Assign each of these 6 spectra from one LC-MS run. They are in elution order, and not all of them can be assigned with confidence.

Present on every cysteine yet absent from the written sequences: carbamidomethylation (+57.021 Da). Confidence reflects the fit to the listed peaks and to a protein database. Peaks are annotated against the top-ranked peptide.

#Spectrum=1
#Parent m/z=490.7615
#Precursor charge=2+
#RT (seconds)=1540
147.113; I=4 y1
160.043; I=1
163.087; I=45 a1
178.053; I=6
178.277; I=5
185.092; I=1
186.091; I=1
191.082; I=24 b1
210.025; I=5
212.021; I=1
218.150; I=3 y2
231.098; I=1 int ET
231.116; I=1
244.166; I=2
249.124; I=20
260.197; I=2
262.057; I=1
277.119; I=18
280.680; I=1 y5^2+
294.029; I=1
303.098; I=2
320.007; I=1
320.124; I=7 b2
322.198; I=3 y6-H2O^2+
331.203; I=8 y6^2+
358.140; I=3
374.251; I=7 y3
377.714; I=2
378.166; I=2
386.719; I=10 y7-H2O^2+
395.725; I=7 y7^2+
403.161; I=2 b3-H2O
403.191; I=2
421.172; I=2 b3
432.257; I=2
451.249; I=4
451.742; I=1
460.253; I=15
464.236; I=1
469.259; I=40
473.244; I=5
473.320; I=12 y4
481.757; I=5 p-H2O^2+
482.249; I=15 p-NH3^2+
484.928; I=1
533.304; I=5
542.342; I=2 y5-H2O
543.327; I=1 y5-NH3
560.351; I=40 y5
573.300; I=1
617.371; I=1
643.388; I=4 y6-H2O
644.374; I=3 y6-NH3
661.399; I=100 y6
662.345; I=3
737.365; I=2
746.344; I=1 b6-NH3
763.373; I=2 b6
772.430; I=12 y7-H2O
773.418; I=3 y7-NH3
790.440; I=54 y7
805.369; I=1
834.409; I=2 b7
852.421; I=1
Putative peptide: [Carbamyl]-FETSVRAK
Assignment confidence: 0.85
Calculated monoisotopic mass: 979.5087 Da; Mass error: -0.3 ppm; Measured neutral mass: 979.508 Da; Order not shown by the fragments: none

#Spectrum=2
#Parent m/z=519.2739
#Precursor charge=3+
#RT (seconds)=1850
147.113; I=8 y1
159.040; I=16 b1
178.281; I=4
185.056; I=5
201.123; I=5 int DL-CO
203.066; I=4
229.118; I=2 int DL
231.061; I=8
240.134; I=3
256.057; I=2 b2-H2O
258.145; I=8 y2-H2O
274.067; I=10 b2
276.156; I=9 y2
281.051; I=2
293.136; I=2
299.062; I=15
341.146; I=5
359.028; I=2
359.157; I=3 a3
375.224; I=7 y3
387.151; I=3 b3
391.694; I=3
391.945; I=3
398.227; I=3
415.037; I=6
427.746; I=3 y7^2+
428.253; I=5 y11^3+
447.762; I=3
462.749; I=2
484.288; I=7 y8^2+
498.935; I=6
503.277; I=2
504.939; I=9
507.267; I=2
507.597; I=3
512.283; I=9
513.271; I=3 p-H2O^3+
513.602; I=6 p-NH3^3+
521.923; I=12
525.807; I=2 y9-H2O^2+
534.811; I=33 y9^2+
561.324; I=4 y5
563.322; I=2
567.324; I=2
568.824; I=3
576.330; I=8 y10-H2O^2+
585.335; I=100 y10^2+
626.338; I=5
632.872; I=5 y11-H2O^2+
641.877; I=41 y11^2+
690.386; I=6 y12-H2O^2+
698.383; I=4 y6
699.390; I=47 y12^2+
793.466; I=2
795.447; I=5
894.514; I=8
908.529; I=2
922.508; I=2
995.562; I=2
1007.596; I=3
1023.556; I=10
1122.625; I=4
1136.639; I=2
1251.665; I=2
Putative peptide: [Carbamyl]-DDLTTIRHSVVEK
Assignment confidence: 0.90
Calculated monoisotopic mass: 1554.8002 Da; Mass error: -0.2 ppm; Measured neutral mass: 1554.800 Da; Order not shown by the fragments: S9-V10

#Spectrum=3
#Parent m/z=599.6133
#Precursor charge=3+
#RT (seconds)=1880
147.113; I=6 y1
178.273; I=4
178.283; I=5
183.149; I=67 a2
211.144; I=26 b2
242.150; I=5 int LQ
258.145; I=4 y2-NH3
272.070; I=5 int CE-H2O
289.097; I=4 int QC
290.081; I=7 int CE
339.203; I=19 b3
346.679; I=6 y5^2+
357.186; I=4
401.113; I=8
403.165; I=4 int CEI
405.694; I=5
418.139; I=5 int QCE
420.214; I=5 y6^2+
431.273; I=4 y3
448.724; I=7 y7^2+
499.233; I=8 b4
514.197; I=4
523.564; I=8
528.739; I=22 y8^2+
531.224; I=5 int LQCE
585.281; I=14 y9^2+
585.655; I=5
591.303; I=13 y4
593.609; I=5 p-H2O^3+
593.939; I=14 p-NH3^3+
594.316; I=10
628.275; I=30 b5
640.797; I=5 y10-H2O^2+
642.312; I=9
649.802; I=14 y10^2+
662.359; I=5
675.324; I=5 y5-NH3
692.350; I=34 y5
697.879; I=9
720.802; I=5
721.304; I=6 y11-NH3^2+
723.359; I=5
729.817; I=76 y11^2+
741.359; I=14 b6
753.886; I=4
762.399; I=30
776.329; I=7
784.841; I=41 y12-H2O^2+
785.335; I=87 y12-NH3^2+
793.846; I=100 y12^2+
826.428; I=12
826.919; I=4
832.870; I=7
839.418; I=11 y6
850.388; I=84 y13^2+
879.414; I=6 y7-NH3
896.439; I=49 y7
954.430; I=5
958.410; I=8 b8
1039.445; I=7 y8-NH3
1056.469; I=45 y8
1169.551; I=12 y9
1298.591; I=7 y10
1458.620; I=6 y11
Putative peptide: PLQCEICGFTCRQK
Assignment confidence: 0.99
Calculated monoisotopic mass: 1795.8168 Da; Mass error: +0.7 ppm; Measured neutral mass: 1795.818 Da; Order not shown by the fragments: R12-Q13

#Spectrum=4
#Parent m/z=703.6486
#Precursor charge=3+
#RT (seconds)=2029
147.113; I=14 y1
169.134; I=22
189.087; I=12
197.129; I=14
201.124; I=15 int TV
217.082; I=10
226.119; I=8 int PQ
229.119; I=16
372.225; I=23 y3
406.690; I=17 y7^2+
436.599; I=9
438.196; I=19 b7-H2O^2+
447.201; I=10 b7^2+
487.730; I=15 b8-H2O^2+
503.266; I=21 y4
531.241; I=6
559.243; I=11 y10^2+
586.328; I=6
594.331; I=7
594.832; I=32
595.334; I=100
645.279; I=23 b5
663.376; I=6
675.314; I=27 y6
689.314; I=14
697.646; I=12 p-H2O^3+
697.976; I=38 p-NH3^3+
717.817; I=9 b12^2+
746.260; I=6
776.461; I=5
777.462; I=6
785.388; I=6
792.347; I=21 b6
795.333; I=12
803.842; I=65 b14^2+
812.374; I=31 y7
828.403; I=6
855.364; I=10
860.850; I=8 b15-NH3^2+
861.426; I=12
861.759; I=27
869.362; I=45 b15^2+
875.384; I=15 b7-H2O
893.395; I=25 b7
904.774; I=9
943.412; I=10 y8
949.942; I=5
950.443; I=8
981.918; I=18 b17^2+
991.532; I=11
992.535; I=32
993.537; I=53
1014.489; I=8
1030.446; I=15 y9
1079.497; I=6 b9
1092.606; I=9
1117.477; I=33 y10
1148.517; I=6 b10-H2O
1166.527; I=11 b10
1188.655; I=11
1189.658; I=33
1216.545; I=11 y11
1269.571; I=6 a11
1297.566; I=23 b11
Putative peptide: [Carbamyl]-MREANFTVSSMHGDMPQK
Assignment confidence: 0.60
Measured neutral mass: 2107.924 Da

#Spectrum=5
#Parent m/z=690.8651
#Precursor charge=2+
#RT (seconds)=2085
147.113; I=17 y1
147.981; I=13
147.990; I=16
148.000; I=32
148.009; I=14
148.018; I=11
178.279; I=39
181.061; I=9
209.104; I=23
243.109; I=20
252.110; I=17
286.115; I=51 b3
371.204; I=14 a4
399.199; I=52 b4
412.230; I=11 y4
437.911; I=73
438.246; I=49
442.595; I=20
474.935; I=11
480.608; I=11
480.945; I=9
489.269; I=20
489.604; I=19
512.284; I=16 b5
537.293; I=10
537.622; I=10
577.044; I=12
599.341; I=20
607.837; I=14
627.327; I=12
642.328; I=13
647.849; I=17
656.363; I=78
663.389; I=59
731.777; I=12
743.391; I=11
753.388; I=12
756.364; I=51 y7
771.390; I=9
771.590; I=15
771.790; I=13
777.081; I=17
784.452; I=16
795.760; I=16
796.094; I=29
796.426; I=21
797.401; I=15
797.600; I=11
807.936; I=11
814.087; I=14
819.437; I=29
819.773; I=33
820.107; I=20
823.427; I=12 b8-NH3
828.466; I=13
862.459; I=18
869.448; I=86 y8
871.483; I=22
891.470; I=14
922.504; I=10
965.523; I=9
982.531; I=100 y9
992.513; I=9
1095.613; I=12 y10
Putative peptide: [Carbamyl]-AGNILLNTEGHAK
Assignment confidence: 0.80
Measured neutral mass: 1379.716 Da

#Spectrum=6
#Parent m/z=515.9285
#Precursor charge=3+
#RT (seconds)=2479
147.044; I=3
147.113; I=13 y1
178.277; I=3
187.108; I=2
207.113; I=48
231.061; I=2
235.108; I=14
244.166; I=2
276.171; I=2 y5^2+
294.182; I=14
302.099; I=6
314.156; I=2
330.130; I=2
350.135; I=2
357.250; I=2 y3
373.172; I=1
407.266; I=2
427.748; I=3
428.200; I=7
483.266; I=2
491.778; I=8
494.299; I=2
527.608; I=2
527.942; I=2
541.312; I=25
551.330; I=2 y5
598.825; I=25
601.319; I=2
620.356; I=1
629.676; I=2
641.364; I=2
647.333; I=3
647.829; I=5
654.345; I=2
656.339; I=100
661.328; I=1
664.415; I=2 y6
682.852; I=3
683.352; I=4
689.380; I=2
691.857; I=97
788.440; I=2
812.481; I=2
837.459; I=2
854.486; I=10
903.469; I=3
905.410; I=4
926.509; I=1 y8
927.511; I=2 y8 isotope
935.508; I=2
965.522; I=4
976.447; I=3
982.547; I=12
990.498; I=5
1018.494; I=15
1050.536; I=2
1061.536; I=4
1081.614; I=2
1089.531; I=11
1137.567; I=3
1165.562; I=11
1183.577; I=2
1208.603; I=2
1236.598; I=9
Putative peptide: ENTSWDFLGHPLK as its M+2 isotope
Assignment confidence: 0.55
Measured neutral mass: 1544.764 Da (M+2 peak)

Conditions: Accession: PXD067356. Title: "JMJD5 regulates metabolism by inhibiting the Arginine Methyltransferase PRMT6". Species listed for the study: Homo sapiens and Mus musculus. PAC digest on HILIC beads (KingFisher) with trypsin; nanoLC on 25 cm Aurora C18 column, 70 min gradient; Orbitrap Fusion Lumos, DIA mode (45 windows). Sample details: genotype: JMJD5 wild type. Cleavage enzyme: trypsin. Spectra from Orbitrap Fusion Lumos, fragmentation method HCD.